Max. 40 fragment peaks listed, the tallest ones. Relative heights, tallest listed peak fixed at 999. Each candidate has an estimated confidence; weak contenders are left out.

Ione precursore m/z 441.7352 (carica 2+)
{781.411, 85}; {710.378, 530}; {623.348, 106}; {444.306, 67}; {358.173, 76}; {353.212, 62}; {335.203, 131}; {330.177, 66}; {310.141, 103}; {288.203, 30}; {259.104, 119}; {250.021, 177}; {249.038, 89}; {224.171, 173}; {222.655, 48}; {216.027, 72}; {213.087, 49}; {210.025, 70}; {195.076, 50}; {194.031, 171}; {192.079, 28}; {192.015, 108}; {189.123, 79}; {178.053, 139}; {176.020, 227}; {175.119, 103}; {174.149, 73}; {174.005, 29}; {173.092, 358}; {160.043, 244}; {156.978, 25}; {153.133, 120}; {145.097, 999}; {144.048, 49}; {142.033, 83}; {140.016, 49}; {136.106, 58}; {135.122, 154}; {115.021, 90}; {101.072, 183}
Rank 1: TASGNVEAK[Label:13C(6)] (very strong)
Chemical formula: C29[13C]6H61N11O15; Calculated mass: 881.4550 Da; Precursor error: +1.0 ppm; Intensity explained: 54%; Cleavages seen: 6 of 8; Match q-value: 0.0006; From protein: Metastasis-associated protein MTA3 (Mta3, Q924K8); Protein positions: 33-41; Organism: Mus musculus; Order not fixed by the main ion series: G4-V6
Peak assignments:
y1-H2O+: 135.122
y1-NH3+: 136.106
a2+: 145.097
y1+: 153.133
b2+: 173.092
y2+: 224.171
internal SGN: 259.104
y3-H2O+: 335.203
y3+: 353.212
internal SGNV: 358.173
y6+: 623.348
y7+: 710.378
y8+: 781.411

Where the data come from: Sample origin: Mus musculus. Sample conditions: material: embryonic stem cells; silac mix: Tet1 FLAG IP (light) vs empty vector IP (heavy). Peptides were produced with trypsin as the protease. The fragmentation method was HCD, and the measurements were made on LTQ Orbitrap Velos.